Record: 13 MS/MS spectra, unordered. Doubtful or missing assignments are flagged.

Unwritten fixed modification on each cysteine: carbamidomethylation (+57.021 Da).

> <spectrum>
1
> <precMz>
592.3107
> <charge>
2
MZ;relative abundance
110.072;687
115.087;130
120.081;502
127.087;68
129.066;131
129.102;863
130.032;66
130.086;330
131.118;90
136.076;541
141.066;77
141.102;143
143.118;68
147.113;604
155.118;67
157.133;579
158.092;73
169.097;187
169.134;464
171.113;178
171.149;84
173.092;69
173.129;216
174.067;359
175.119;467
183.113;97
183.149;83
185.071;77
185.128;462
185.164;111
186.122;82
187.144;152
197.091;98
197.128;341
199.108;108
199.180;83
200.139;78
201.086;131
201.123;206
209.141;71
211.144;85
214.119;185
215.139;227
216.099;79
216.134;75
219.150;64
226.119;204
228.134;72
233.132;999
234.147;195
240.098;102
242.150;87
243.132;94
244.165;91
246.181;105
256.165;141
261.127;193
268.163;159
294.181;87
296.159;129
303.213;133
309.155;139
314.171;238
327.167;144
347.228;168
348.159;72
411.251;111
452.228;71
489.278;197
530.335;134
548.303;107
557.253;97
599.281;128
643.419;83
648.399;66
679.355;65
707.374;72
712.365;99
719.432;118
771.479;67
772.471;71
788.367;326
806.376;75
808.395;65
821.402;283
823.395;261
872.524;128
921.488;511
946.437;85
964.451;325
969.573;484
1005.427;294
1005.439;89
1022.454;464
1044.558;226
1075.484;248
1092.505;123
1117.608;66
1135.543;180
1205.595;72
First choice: M(+15.99)ISDATSLLSK at M+2
Certainty: almost certain, 99%
Mods: oxidation on M1; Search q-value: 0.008; Residues the ladder does not order: M1-I2, T6-L8
Fragment assignments:
233.13 a2
129.10 y1-H2O
147.11 y1
921.49 y9
197.13 b2-CH4SO
130.09 y1-NH3
234.15 y2
261.13 b2
347.23 y3
719.43 y7
216.13 y2-H2O
348.16 b3
648.40 y6

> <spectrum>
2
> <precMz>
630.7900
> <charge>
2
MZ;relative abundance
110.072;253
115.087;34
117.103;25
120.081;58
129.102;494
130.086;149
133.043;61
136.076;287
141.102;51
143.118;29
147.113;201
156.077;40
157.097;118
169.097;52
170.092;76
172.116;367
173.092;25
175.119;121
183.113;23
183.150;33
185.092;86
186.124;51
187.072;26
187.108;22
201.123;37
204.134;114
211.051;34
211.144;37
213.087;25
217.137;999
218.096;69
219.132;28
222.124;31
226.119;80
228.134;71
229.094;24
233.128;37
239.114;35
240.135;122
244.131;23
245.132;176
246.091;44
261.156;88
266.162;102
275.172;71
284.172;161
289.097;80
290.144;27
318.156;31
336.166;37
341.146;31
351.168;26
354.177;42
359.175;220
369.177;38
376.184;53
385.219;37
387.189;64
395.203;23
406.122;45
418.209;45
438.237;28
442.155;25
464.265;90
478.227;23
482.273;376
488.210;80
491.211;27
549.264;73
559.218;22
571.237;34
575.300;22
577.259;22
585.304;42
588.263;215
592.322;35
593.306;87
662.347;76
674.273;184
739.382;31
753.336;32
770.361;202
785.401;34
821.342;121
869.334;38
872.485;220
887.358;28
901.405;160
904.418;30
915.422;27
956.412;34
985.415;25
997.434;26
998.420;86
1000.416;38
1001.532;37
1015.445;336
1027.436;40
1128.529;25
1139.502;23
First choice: MINMCQPTHK at M+1
Certainty: almost certain, 99%
Mods: only the fixed ones; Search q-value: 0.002; Residues the ladder does not order: C5-Q6
Fragment assignments:
217.14 a2
129.10 y1-H2O
482.27 y4
1015.45 y8
110.07 imm H
359.18 b3
770.36 y6
147.11 y1
245.13 b2
284.17 y2
901.41 y7
130.09 y1-NH3
266.16 y2-H2O
464.27 y4-H2O
593.31 y5-NH3
998.42 y8-NH3
226.12 int QP
289.10 int CQ
228.13 int IN
218.10 int NM-CO
133.04 imm C(cam)
406.12 int NMC
246.09 int NM
336.17 int PTH
385.22 y3
592.32 y5-H2O
239.11 int TH
753.34 y6-NH3
318.16 int PTH-H2O
997.43 y8-H2O
1128.53 y9

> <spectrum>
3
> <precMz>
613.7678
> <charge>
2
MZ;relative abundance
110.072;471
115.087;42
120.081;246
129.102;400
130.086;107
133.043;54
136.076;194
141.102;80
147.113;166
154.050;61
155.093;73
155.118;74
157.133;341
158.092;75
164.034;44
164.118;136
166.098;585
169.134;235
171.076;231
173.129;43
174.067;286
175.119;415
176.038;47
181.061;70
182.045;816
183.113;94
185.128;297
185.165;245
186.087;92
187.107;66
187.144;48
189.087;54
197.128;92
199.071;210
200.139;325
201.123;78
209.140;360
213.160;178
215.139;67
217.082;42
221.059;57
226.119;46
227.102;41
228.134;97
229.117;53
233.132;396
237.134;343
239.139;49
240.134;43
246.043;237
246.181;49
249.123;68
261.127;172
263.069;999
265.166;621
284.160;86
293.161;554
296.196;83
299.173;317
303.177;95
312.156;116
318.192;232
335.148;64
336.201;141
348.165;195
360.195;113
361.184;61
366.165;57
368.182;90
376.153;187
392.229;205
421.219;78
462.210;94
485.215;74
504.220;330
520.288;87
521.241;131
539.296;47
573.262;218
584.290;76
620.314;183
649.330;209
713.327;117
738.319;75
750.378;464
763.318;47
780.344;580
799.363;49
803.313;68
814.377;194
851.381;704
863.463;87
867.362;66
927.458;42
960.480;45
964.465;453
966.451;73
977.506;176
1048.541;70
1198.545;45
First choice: DM(+15.99)LACVW(+31.99)QR
Certainty: highly likely, 90%
Mods: oxidation on M2 and dioxidation on W7; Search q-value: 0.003; Residues the ladder does not order: D1-M2
Fragment assignments:
263.07 b2
851.38 y6
780.34 y5
964.47 y7
175.12 y1
504.22 y3-NH3
199.07 b2-CH4SO
376.15 b3
620.31 y4
521.24 y3
312.16 b3-CH4SO
303.18 y2
158.09 y1-NH3
133.04 imm C(cam)
763.32 y5-NH3

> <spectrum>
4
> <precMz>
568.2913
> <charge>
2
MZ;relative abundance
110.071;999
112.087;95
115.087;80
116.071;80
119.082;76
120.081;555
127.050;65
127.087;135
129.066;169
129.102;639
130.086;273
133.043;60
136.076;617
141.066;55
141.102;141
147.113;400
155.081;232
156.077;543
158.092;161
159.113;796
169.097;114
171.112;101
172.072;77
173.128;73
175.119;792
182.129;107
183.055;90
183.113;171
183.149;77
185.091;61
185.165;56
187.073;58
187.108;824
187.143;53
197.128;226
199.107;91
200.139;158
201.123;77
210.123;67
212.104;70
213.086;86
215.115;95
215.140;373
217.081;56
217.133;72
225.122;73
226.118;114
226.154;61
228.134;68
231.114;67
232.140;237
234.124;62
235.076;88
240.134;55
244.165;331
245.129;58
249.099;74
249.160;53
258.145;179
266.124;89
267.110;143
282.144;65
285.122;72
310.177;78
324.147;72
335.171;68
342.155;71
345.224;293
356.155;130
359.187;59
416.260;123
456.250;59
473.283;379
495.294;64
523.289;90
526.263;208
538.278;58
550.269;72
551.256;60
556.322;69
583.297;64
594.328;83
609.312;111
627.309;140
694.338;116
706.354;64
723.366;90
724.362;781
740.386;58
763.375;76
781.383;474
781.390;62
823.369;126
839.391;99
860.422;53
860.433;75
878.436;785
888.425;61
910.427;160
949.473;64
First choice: SVAPGPTGLAEH
Certainty: almost certain, 99%
Mods: none; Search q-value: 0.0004; Residues the ladder does not order: S1-V2, G8-L9
Fragment assignments:
110.07 imm H
187.11 b2
159.11 a2
878.44 y9
724.36 y7
156.08 y1
781.38 y8
526.26 y5
258.15 b3
267.11 y2-H2O
627.31 y6
356.16 y3
169.10 b2-H2O
226.12 int APG
523.29 int PGPTGL
763.38 y8-H2O
285.12 y2
949.47 y10
706.35 y7-H2O
240.13 b3-H2O
860.42 y9-H2O

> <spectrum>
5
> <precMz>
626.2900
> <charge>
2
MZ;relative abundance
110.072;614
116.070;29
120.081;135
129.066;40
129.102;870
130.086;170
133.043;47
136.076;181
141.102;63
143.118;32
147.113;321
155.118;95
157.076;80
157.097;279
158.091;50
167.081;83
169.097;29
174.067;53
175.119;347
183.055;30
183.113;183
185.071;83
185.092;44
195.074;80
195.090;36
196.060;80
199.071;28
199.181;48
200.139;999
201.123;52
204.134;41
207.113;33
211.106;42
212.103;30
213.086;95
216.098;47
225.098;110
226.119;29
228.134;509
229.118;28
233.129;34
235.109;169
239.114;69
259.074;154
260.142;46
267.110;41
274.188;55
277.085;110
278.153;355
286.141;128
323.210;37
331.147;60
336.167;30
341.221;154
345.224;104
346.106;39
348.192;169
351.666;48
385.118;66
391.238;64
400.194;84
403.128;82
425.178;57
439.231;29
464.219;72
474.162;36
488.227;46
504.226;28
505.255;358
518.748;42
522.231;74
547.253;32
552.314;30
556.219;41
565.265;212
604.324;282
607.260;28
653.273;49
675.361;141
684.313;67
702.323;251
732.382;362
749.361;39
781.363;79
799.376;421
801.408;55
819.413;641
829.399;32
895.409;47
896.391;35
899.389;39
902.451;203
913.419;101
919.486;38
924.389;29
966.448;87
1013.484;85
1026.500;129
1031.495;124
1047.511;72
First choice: GVEM(+15.99)SGAVCAVR
Certainty: highly likely, 90%
Mods: oxidation on M4; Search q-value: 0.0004; Residues the ladder does not order: G1-V2
Fragment assignments:
129.10 a2
819.41 y8
228.13 int GAV
732.38 y7
505.26 y4
175.12 y1
604.32 y5
157.10 b2
902.45 y9-CH4SO
675.36 y6
286.14 b3
1031.50 y10-CH4SO
345.22 y3
966.45 y9
274.19 y2
801.41 y8-H2O
158.09 y1-NH3
216.10 int SGA
133.04 imm C(cam)
488.23 y4-NH3

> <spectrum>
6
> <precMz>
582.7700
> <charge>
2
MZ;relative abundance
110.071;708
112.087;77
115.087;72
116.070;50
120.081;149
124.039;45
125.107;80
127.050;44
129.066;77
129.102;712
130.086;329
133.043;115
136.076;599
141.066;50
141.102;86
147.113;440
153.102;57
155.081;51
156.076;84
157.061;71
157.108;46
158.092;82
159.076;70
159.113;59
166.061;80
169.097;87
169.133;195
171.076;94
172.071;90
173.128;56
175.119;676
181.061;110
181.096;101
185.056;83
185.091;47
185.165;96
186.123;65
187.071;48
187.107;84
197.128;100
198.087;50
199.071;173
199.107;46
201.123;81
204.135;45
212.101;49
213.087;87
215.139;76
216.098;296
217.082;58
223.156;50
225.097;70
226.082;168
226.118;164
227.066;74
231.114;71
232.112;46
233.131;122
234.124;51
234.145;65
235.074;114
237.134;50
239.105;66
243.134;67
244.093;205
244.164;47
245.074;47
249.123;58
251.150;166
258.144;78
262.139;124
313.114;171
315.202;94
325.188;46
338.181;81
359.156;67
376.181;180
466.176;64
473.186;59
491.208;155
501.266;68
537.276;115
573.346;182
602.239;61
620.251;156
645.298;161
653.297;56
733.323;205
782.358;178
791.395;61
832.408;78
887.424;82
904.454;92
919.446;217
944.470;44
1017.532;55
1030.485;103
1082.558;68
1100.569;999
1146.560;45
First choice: NESVLEDNDK at M+2
Certainty: almost certain, 99%
Mods: none; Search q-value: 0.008; Residues the ladder does not order: N1-E2, V4-L5
Fragment assignments:
129.10 y1-H2O
147.11 y1
130.09 y1-NH3
216.10 a2
244.09 b2
376.18 y3
313.11 b3-H2O
226.08 b2-H2O
620.25 y5
491.21 y4
262.14 y2
832.41 y7
227.07 b2-NH3
359.16 y3-NH3
602.24 y5-H2O

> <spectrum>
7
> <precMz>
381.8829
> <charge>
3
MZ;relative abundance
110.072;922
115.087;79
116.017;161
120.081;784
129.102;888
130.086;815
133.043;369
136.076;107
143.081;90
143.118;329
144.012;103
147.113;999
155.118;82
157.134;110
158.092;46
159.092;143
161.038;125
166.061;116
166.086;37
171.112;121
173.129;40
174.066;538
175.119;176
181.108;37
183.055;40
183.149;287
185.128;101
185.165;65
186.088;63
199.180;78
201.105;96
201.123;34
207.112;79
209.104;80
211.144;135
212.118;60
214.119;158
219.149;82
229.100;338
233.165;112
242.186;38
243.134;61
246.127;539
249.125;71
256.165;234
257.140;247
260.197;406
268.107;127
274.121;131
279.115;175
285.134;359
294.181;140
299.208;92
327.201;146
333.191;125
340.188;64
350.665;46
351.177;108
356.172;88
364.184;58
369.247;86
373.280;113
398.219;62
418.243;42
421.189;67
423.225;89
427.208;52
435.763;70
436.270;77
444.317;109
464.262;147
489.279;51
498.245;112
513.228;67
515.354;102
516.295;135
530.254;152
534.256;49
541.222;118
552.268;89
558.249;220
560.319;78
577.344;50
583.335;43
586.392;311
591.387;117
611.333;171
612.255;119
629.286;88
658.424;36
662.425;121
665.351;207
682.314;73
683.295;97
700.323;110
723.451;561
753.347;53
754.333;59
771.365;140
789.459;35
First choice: CLFHAAALLK
Certainty: almost certain, 99%
Mods: only the fixed ones; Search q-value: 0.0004; Residues the ladder does not order: C1-L2
Fragment assignments:
147.11 y1
110.07 imm H
129.10 y1-H2O
130.09 y1-NH3
120.08 imm F
723.45 y7
246.13 a2
260.20 y2
133.04 a1
285.13 int FH
586.39 y6
257.14 int FH-CO
256.17 int AAL
558.25 b4
214.12 int AAA
530.25 a4
327.20 int AAAL
771.37 b7
274.12 b2
373.28 y3
700.32 b6
157.13 int AL-CO
444.32 y4
351.18 int HAAA
515.35 y5
185.13 int AL
143.08 int AA
629.29 b5
356.17 int FHA
369.25 int AALL
209.10 int HA
115.09 int AA-CO
682.31 b6-H2O
435.76 y8^2+
421.19 b3
398.22 int LFH
753.35 b7-H2O
427.21 int FHAA
350.67 b6^2+
242.19 y2-H2O
181.11 int HA-CO

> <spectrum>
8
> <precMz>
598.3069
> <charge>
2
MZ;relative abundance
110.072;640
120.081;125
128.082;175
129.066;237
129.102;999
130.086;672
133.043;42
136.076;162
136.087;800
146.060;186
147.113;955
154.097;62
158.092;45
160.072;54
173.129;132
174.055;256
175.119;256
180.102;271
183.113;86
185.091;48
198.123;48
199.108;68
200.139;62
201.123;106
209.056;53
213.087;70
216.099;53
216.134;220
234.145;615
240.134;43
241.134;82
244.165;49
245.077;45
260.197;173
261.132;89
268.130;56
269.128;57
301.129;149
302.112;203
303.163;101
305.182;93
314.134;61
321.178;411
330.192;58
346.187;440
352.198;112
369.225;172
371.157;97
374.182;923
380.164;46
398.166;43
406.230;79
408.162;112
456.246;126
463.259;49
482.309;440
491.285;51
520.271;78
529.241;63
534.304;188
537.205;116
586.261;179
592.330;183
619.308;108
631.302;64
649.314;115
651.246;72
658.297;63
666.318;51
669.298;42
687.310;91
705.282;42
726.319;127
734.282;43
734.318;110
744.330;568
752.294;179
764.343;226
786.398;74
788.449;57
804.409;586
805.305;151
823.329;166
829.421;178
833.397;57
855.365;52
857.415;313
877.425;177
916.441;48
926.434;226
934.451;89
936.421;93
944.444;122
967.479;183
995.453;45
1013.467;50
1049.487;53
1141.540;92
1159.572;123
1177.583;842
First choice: (+27.99)-NQHENTALLK
Certainty: more likely than not, 75%
Fragment assignments:
129.10 y1-H2O
147.11 y1
130.09 y1-NH3
110.07 imm H
752.29 b6
260.20 y2
823.33 b7
537.21 b4
408.16 b3
936.42 b8
651.25 b5
788.45 y7
1049.49 b9
463.26 y8^2+
380.16 a3
734.28 b6-H2O

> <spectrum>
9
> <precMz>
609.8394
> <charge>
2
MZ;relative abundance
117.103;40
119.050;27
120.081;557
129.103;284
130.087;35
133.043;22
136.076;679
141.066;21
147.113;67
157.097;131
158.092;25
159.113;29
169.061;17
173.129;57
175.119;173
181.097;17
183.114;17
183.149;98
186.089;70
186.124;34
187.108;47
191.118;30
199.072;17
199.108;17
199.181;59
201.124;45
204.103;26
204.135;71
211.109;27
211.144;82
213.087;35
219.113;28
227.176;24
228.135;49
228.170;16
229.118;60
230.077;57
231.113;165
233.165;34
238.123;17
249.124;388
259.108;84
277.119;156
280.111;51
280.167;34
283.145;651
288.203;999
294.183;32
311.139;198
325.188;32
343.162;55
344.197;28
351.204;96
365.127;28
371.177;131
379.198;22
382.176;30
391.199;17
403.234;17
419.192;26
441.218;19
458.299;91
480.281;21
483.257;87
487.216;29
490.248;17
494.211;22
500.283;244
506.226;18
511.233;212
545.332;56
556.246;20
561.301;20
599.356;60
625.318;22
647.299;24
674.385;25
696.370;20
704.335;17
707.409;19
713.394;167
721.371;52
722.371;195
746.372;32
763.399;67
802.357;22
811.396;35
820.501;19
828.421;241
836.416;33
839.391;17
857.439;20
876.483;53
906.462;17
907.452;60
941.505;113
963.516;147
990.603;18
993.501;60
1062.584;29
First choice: GVVSLW(+31.99)SPTIK
Certainty: about even, 40%
Fragment assignments:
129.10 a2
963.52 y8
157.10 b2
458.30 y4
147.11 y1
763.40 y6
545.33 y5
876.48 y7
130.09 y1-NH3
746.37 y6-NH3
325.19 b4-H2O
1062.58 y9
228.17 a3

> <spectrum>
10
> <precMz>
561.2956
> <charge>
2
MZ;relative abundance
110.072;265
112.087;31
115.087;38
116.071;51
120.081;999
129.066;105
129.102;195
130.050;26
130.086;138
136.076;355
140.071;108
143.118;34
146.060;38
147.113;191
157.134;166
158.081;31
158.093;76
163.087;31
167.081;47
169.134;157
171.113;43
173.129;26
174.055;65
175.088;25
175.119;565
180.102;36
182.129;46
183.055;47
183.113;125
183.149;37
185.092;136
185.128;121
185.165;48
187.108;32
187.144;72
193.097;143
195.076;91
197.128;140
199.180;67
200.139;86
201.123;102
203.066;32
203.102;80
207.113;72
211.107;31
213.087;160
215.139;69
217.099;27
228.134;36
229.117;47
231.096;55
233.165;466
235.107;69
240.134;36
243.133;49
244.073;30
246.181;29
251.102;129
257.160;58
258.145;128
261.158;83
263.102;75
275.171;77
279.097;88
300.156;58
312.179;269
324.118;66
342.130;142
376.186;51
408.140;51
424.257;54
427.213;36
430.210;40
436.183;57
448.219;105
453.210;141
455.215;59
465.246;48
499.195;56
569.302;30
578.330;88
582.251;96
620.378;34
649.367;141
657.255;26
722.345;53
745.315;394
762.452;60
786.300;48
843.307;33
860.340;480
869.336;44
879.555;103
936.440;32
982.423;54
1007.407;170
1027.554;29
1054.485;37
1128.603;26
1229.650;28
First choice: ETELALW(+3.99)QK
Certainty: about even, 40%
Fragment assignments:
129.10 y1-H2O
147.11 y1
213.09 b2-H2O
342.13 b3-H2O
649.37 y5
130.09 y1-NH3
258.15 y2-NH3
448.22 y3-NH3
578.33 y4
203.10 a2
275.17 y2
762.45 y6
455.22 b4-H2O
257.16 y2-H2O
231.10 b2
465.25 y3

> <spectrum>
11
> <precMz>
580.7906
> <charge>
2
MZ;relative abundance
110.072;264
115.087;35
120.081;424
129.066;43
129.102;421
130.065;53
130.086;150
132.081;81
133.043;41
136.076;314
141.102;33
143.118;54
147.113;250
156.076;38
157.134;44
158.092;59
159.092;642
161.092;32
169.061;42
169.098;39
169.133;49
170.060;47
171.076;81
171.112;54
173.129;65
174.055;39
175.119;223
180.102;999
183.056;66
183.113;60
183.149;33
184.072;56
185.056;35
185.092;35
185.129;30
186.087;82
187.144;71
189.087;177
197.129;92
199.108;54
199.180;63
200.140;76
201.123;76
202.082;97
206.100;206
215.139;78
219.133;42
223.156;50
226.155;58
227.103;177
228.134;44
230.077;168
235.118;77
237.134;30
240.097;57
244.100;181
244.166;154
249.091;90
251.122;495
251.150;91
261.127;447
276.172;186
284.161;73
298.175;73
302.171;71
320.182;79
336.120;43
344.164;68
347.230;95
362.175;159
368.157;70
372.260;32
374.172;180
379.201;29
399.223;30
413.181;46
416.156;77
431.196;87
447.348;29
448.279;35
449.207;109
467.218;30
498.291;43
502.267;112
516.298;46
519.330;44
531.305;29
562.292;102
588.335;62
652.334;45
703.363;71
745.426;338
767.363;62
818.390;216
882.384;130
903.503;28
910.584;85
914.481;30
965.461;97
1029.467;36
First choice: NDWPEFKPK
Certainty: highly likely, 85%
Mods: none; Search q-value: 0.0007; Residues the ladder does not order: N1-D2, P4-E5
Fragment assignments:
159.09 imm W
120.08 imm F
129.10 y1-H2O
745.43 y6
147.11 y1
374.17 int PEF
230.08 b2
244.17 y2
130.09 y1-NH3
502.27 int PEFK
202.08 a2
416.16 b3
226.16 y2-H2O
413.18 int WPE
519.33 y4
372.26 y3
914.48 y7-NH3

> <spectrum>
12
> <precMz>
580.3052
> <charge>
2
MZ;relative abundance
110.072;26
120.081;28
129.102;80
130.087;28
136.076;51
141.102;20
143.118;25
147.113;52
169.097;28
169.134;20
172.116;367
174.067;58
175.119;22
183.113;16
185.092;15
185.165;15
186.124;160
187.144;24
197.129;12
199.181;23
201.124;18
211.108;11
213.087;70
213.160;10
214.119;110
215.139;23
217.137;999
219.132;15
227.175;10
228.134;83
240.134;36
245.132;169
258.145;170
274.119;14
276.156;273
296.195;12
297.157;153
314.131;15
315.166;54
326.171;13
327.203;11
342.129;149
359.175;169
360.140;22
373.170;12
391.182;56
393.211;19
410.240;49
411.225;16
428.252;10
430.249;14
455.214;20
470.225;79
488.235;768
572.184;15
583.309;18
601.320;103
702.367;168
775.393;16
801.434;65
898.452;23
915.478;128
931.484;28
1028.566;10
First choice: MINVTLPDEK
Certainty: almost certain, 99%
Mods: none; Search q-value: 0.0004; Residues the ladder does not order: none
Fragment assignments:
217.14 a2
488.24 y4
276.16 y2
258.15 y2-H2O
245.13 b2
359.18 b3
702.37 y6
186.12 int NV-CO
297.16 int NVT-H2O
342.13 int PDE
915.48 y8
214.12 int NV
601.32 y5
228.13 int IN
129.10 y1-H2O
470.23 y4-H2O
213.09 int PD
801.43 y7
391.18 y3
315.17 int NVT
147.11 y1
130.09 y1-NH3
187.14 int TL-CO
898.45 y8-NH3
215.14 int TL
455.21 int LPDE
201.12 int VT
583.31 y5-H2O
183.11 int VT-H2O
185.09 int PD-CO
326.17 int LPD
197.13 int TL-H2O
373.17 y3-H2O
327.20 int INV
1028.57 y9
428.25 int INVT

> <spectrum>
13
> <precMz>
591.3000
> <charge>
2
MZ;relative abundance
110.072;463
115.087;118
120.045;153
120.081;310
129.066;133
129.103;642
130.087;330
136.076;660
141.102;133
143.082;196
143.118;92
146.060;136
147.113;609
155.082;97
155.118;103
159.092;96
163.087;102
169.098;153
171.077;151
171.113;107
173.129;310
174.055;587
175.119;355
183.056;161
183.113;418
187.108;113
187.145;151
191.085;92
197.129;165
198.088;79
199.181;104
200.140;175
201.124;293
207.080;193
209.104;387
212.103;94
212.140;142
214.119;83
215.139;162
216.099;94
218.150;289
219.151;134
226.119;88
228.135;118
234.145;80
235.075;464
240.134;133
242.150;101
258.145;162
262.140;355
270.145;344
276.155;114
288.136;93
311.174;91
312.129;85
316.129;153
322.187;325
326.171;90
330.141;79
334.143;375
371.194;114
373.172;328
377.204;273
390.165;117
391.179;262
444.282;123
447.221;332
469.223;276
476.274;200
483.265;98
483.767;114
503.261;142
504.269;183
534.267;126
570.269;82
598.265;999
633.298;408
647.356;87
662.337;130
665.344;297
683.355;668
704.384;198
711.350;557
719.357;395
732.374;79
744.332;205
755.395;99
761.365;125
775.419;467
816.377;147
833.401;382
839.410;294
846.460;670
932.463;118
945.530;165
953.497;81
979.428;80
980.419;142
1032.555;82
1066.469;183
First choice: M(+15.99)SVLGVTEAEK at M+2
Certainty: highly likely, 90%
Mods: oxidation on M1; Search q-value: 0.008; Residues the ladder does not order: G5-E8
Fragment assignments:
846.46 y8
129.10 y1-H2O
147.11 y1
235.08 b2
833.40 b8
334.14 b3
270.15 b3-CH4SO
447.22 b4
130.09 y1-NH3
207.08 a2
945.53 y9
258.15 y2-H2O
316.13 b3-H2O
171.08 b2-CH4SO
276.16 y2
1032.56 y10

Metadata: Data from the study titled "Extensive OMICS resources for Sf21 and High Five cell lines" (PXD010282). Species listed for the study: Spodoptera frugiperda and Trichoplusia ni. Enzymatic digestion was performed using trypsin. Fragments with a clear isotope pattern were recalculated as singly charged ions.